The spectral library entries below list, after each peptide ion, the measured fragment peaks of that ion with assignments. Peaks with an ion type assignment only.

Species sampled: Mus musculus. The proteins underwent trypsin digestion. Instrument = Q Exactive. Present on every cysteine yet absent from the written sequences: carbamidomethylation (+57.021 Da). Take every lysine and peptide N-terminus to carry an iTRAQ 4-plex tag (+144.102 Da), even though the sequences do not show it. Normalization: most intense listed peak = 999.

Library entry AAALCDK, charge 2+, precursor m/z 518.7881
145.109 428 tag ion
188.151 43 a1
216.146 33 b1
291.215 999 y1
330.225 49 a3
358.221 113 b3
406.242 91 y2
471.304 38 b4
566.273 206 y3
679.358 139 y4
Confidence: good, 90%

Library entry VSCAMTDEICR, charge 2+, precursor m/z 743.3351
112.087 74 Imm-R-17
133.043 107 Imm-C(cam)
145.108 735 tag ion
158.092 69 y1-17
175.119 642 y1
216.182 232 a1
244.178 294 b1
245.077 60 internal DE
248.070 67 internal SC
318.123 353 y2-17
319.106 134 internal SCA
331.210 71 b2
335.150 120 y2
346.125 74 internal TDE
448.234 261 y3
463.244 184 a3
477.165 53 internal MTDE
491.240 176 b3
559.265 74 y4-18
562.278 350 b4
577.276 899 y4
692.301 80 y5
693.317 218 b5
776.359 51 b6-18
793.347 225 y6
794.362 56 b6
909.385 167 b7
924.389 250 y7
995.426 338 y8
1038.443 99 b8
1138.431 51 y9-17
1155.456 239 y9
1242.490 999 y10
Confidence: firm, 99%

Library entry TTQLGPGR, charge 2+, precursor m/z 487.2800
101.071 74 Imm-Q
112.087 89 Imm-R-17
127.087 70 internal GP-28
145.108 292 tag ion
155.081 152 internal GP
158.092 258 y1-17
175.119 653 y1
212.103 82 internal GPG
215.114 90 y2-17
218.162 494 a1
230.113 141 internal TQ
242.150 57 internal QL
246.156 264 b1
312.166 664 y3-17
329.193 238 y3
347.204 103 b2
369.188 633 y4-17
386.214 612 y4
447.269 174 a3
457.252 113 b3-18
475.263 429 b3
478.275 77 precursor-18^2+
478.770 78 precursor-17^2+
482.272 111 y5-17
499.298 519 y5
560.352 73 a4
588.350 104 b4
610.330 206 y6-17
627.357 255 y6
645.369 172 b5
710.393 65 y7-18
728.404 999 y7
Confidence: firm, 99%